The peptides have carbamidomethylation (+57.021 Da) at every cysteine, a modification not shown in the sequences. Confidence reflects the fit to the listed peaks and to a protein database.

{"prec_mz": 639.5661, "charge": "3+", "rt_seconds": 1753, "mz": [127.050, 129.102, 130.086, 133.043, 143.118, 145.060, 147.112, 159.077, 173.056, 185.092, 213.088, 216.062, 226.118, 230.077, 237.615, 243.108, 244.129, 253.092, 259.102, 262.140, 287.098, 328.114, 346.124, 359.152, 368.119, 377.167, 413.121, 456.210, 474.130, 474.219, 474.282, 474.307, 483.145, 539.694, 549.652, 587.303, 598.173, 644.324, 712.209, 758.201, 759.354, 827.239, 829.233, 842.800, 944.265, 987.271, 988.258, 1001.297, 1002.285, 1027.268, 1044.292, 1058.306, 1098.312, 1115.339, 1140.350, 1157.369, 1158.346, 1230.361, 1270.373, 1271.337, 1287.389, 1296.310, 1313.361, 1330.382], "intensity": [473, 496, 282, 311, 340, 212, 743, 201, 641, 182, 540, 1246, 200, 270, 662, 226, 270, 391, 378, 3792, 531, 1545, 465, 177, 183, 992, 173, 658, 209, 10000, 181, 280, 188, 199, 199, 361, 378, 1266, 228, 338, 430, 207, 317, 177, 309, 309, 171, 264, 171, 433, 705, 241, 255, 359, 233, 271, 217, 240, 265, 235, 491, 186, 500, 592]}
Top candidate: [Carbamyl]-GDACDHDDDNDGIPDDK (probable)
Mods: carbamylation on the N-terminus
Monoisotopic mass: 1915.6762 Da
Error: +0.1 ppm
Matched intensity: 77%
Bonds covered: 10 of 16
Source protein: Thrombospondin-1 (THBS1, P07996)
Measured neutral mass: 1915.676 Da
Order not fixed by the main ion series: G1-D2, C4-D9
What each peak is: y1-H2O at 129.102, y1-NH3 at 130.086, immonium C(cam) at 133.043, internal-DG-CO at 145.060, y1 at 147.112, internal-DG at 173.056, internal-PD-CO at 185.092, internal-PD at 213.088, b2 at 216.062, internal-DN at 230.077, y4++ at 237.615, y2-H2O at 244.129, internal-DH at 253.092, a3 at 259.102, y2 at 262.140, b3 at 287.098, internal-PDD at 328.114, y3-H2O at 359.152, internal-DHD at 368.119, y3 at 377.167, internal-CDH at 413.121, y4-H2O at 456.210, y4 at 474.219, internal-DHDD at 483.145, y5 at 587.303, y6 at 644.324, y7 at 759.354, y15-NH3++ at 842.800, b9 at 1044.292, b10 at 1158.346, b12-NH3 at 1313.361, b12 at 1330.382

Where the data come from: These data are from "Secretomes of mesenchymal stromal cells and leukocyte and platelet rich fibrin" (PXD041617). The sample was prepared from Homo sapiens. Digestion: trypsin. Fragmentation was carried out by HCD, with LTQ Orbitrap Elite as the instrument.